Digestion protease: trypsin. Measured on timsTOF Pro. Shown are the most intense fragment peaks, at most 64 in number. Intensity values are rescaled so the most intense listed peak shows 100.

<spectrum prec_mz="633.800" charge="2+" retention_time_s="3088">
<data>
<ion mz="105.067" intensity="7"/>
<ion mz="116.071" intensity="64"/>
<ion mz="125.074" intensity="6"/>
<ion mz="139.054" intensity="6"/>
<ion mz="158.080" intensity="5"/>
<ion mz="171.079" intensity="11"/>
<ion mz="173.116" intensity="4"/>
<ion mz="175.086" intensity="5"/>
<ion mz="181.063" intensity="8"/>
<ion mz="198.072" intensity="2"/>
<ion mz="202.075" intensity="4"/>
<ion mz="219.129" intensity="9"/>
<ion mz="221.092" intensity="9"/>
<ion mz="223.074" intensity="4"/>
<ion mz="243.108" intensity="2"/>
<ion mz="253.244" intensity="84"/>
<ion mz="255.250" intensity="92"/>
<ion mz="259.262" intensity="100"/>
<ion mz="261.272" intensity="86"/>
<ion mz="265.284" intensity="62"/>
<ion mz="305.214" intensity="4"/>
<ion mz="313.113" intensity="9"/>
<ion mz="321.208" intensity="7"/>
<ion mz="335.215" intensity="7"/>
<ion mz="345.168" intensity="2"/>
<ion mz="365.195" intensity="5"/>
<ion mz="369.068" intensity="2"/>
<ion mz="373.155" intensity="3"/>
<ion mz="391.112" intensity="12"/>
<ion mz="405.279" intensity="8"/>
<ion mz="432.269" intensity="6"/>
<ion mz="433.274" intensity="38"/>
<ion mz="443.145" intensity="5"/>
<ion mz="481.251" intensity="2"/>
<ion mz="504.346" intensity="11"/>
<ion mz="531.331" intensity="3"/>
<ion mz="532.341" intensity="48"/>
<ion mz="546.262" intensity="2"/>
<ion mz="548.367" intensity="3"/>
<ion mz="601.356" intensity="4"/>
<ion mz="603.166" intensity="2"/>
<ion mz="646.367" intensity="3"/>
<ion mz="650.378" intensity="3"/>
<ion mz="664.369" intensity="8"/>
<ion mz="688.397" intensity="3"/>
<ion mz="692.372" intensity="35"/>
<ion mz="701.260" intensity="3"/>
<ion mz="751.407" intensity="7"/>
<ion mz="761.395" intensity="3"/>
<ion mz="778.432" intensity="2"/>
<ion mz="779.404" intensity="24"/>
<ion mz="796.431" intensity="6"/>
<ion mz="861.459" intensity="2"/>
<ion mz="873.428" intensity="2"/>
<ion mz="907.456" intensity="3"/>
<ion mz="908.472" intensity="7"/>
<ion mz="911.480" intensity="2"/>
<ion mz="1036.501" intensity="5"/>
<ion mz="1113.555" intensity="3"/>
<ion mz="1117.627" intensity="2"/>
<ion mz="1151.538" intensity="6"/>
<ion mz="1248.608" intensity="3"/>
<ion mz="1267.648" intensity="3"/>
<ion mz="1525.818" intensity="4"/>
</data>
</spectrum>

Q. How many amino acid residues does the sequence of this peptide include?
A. Number of residues: 8.

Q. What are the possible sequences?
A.
1) (tmtpro)-QVC(cam)SQEDP (99%)

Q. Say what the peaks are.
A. 116.071: y1, 305.214: intact tag, 405.279: a1, 433.274: b1, 504.346: a2, 532.341: b2, 664.369: a3, 692.372: b3, 751.407: a4, 761.395: b4-18, 779.404: b4, 907.456: b5, 1036.501: b6, 1151.538: b7

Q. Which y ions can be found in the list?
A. y1.

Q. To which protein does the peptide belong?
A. Ubiquitin-conjugating enzyme E2 C (Ube2c, A0A3L7HCU2), residues 173 to 180.

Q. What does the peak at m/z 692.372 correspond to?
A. m/z 692.372 is b3: the first 3 residues (QVC), charge 1+.

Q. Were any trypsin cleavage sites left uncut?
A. Zero.